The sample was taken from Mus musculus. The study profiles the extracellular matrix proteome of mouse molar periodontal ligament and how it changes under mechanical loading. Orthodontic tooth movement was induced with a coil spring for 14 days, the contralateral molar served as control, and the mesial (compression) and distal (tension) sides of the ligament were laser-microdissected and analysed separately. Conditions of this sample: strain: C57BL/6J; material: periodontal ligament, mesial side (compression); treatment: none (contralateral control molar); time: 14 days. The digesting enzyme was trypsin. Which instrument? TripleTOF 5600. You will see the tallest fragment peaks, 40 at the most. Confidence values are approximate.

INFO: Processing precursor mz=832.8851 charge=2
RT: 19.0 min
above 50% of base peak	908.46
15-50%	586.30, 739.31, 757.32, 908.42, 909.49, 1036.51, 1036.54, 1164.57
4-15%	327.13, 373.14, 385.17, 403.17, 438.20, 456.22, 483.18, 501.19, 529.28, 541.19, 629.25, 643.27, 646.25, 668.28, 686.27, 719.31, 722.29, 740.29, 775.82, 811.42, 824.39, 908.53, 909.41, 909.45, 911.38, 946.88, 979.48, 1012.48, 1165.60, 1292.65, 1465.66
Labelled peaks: 529.28 y5; 586.30 y6; 908.46 y10; 979.48 y11; 1036.51 y12; 1164.57 y13; 1292.65 y15; 373.14 b4; 501.19 b6; 629.25 b7; 686.27 b8; 757.32 b9; 911.38 b11; 483.18 b6-H2O; 668.28 b8-H2O; 739.31 b9-H2O; 740.29 b9-NH3
Likeliest peptide: DGEAGAQGAPGPAGPAGER
Probability correct: 90%
Modified residues: none; Theoretical neutral mass: 1663.7550 Da; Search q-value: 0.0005; Protein match: Collagen alpha-1(I) chain (Col1a1, P11087); Order not fixed by the main ion series: D1-A4, G5-A6, P10-G11, P12-A13, P15-R19